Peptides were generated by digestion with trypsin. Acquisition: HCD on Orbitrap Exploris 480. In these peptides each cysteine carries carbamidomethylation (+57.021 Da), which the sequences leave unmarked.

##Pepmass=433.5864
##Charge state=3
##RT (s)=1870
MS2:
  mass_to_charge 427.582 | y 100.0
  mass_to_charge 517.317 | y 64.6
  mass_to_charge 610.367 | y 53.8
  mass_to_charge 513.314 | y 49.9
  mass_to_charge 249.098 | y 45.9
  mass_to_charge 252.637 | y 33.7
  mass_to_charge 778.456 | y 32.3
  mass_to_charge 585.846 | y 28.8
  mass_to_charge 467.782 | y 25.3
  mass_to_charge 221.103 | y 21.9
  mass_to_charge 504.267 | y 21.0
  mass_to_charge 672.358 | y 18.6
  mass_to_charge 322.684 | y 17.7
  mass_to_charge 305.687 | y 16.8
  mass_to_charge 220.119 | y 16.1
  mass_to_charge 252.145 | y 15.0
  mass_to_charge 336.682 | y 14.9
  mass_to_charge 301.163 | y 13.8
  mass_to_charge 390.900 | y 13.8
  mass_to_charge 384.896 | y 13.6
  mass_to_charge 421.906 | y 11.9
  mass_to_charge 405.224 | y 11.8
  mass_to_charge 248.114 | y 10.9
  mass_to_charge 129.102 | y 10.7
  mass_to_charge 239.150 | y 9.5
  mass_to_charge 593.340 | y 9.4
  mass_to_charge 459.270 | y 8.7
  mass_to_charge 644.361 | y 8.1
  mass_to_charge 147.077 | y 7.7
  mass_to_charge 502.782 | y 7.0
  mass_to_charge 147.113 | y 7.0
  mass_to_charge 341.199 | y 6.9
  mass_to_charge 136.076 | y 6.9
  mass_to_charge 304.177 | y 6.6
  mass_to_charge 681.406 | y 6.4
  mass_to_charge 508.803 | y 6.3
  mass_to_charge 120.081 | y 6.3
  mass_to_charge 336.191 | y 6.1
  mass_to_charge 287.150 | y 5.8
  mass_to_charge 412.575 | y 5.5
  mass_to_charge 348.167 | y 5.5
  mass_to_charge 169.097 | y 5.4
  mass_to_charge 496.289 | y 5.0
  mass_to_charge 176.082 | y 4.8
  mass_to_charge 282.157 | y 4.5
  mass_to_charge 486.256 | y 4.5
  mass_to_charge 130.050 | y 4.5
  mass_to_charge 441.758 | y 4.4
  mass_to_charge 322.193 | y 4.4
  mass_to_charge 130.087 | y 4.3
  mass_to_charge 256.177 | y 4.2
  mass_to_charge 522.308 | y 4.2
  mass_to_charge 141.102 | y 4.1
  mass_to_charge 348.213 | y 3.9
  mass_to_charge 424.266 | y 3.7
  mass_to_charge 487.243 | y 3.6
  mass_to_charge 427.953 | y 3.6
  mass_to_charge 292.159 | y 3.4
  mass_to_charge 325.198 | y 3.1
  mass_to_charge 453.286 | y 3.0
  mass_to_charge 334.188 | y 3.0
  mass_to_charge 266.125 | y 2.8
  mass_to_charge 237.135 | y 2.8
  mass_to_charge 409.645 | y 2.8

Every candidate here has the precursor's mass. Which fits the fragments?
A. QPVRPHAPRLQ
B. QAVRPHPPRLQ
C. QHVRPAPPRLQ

Candidate C, QHVRPAPPRLQ. Matched ions (b and y): 3 for A, 5 for B and 10 for C.

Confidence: secure, 99%
Matched peaks: 130.050 [y1-NH3+] | 141.102 [int PA-CO] | 147.077 [y1+] | 169.097 [int PA] | 237.135 [int HV] | 248.114 [b2-H2O+] | 249.098 [b2-NH3+] | 252.145 [b4-H2O++] | 252.637 [b4-NH3++] | 256.177 [int VR] | 266.125 [b2+] | 301.163 [b5-NH3++] | 305.687 [y5++] | 325.198 [int RPA] | 336.191 [b6-H2O++] | 336.682 [b6-NH3++] | 348.167 [b3-NH3+] | 390.900 [y10+++] | 424.266 [int VRPA] | 427.582 [p-H2O+++] | 459.270 [y8-NH3++] | 467.782 [y8++] | 496.289 [y4-NH3+] | 504.267 [b4-NH3+] | 508.803 [y9-NH3++] | 513.314 [y4+] | 517.317 [y9++] | 585.846 [y10++] | 593.340 [y5-NH3+] | 610.367 [y5+] | 672.358 [b6-NH3+] | 681.406 [y6+] | 778.456 [y7+]